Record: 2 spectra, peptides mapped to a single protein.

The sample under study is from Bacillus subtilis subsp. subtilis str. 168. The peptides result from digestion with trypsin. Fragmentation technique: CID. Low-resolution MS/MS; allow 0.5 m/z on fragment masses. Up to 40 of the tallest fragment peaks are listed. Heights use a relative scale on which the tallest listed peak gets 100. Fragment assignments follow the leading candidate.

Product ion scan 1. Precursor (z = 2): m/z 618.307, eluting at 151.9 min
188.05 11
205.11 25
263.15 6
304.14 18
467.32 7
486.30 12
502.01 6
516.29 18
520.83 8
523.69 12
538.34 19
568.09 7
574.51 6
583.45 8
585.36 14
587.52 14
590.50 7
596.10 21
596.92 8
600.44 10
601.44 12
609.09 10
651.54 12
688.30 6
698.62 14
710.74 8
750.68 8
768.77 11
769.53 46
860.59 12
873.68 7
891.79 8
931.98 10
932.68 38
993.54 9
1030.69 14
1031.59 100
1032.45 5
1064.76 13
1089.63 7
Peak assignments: 205.11: y1, 304.14: y2, 467.32: y3, 486.30: b5, 538.34: y4, 585.36: b6, 651.54: y5, 698.62: b7, 750.68: y6, 769.53: b8, 932.68: b9, 993.54: y9, 1031.59: b10, 1032.45: b10 13C, 1064.76: y10
ID: [Carbamyl]-QAGGEVLAYVW
Reliability: 90%

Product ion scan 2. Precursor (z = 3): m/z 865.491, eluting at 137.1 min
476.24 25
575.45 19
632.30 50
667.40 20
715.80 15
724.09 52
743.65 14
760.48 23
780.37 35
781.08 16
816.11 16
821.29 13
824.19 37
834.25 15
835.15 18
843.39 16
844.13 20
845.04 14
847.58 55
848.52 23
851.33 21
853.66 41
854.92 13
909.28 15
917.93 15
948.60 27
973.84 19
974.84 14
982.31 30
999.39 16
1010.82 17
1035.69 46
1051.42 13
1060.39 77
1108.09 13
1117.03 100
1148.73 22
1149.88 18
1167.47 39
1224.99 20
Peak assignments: 476.24: y4, 575.45: y5, 632.30: b12 2+ or y6, 760.48: y7, 780.37: b15 2+, 824.19: b16 2+, 847.58: y8, 848.52: y8 13C, 909.28: b18-H2O 2+, 948.60: y9, 982.31: b19 2+, 1010.82: b20 2+, 1035.69: y10, 1051.42: b21-H2O 2+, 1060.39: b21 2+, 1117.03: b22 2+, 1148.73: y11, 1149.88: y11 13C, 1167.47: b23 2+, 1224.99: b24 2+
ID: NEVPRVLNGLGIAIISTSQGVLTDK
Reliability: 99%

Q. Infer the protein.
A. Small ribosomal subunit protein uS8 (rpsH, P12879).

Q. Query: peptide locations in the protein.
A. NEVPRVLNGLGIAIISTSQGVLTDK (92-116), QAGGEVLAYVW (122-132).

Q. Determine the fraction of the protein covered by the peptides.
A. Together they cover 36 out of 132 residues (27%).